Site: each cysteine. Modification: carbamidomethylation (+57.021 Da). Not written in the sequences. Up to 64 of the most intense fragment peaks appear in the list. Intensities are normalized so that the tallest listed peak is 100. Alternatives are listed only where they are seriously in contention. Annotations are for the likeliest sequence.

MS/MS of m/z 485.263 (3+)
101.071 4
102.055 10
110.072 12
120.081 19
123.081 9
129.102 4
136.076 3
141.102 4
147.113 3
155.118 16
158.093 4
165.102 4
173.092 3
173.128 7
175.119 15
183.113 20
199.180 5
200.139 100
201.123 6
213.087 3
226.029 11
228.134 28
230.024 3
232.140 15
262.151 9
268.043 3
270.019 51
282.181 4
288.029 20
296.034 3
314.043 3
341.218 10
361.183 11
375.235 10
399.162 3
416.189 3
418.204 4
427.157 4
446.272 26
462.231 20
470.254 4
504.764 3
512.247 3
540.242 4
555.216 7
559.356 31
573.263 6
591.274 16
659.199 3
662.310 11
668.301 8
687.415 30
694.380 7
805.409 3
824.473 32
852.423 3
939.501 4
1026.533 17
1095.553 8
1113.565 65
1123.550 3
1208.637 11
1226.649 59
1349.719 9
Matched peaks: 175.12 y1, 262.15 y2, 375.24 y3, 446.27 y4, 559.36 y5, 687.42 y6, 824.47 y7, 939.50 y8, 470.25 y8++, 1026.53 y9, 1113.57 y10, 1226.65 y11, 228.13 b2, 341.22 b3, 504.76 b9++, 158.09 y1-NH3, 1095.55 y10-H2O, 1208.64 y11-H2O, 200.14 a2, 173.13 int LS-CO, 183.11 int LS-H2O, 201.12 int LS, 427.16 int SSDH, 101.07 imm(Q), 110.07 imm(H)
Putative peptide: NLLSSDHQLALSR - confident
Mods: none
Chemical formula: C61H104N20O21
Calculated mass: 1452.7685 Da
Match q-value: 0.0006
Measured neutral mass: 1452.767 Da

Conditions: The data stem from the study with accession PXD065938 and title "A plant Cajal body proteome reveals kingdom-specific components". Sample from Nicotiana benthamiana. The sample: material: leaf; extract: streptavidin-enriched biotinylated proteins; treatment: biotin labelling; method: Q Exactive HF, top7; pooled peak list. The protease here was trypsin. Note that fragments of known charge are reported as if singly charged.